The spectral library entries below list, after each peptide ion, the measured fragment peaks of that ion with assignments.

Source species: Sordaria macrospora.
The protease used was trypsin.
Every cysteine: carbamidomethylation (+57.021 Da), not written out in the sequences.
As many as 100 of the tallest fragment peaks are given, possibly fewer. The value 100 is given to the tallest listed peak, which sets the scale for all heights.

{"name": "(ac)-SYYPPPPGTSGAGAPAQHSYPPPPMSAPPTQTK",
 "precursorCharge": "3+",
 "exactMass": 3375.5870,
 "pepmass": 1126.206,
 "mass_to_charge": [275.102, 293.113, 299.136, 428.180, 456.175, 553.225, 565.272, 574.323, 653.345, 660.314, 666.304, 671.372, 678.328, 685.316, 696.329, 742.408, 764.358, 778.868, 793.375, 829.436, 890.435, 910.108, 942.460, 968.813, 992.473, 1057.535, 1109.493, 1154.589, 1186.582, 1198.562, 1216.566, 1220.580, 1251.638, 1282.568, 1295.628, 1313.631, 1323.648, 1330.670, 1348.692, 1361.623, 1365.648, 1379.634, 1392.656, 1404.173, 1410.662, 1452.694, 1458.663, 1461.199, 1461.697, 1476.690, 1511.731, 1511.759, 1512.751, 1545.738, 1555.726, 1573.740, 1575.713, 1598.774, 1670.755, 1670.788, 1736.814, 2031.964, 2055.911, 2056.966, 2154.006, 2250.029, 2251.017, 2375.106, 2630.256, 2727.277, 2824.330, 2921.417],
 "rel_int": [15, 7, 1, 3, 8, 1, 1, 1, 1, 1, 1, 23, 3, 1, 1, 3, 1, 2, 1, 1, 5, 2, 2, 2, 1, 4, 1, 15, 6, 3, 4, 1, 22, 1, 3, 2, 5, 1, 100, 6, 2, 10, 9, 1, 14, 2, 5, 5, 18, 10, 1, 3, 3, 5, 22, 34, 2, 4, 1, 5, 2, 1, 1, 1, 2, 1, 2, 1, 5, 24, 32, 28],
 "ion": ["b2-H2O", "b2", "", "a3", "b3", "b4", "", "y5", "", "", "", "y6", "", "", "", "y7", "", "", "", "y8", "", "", "y9-H2O", "", "", "y10", "", "y11", "", "", "", "", "y12", "", "", "", "", "y13-H2O", "y13", "", "", "", "", "y29-NH3++", "", "y30-NH3++", "", "y30++", "", "", "", "y14", "y14 iso1", "", "", "", "", "y15", "", "", "", "y19", "", "", "", "", "", "y24", "y27", "y28", "y29", "y30"]}
How sure: very high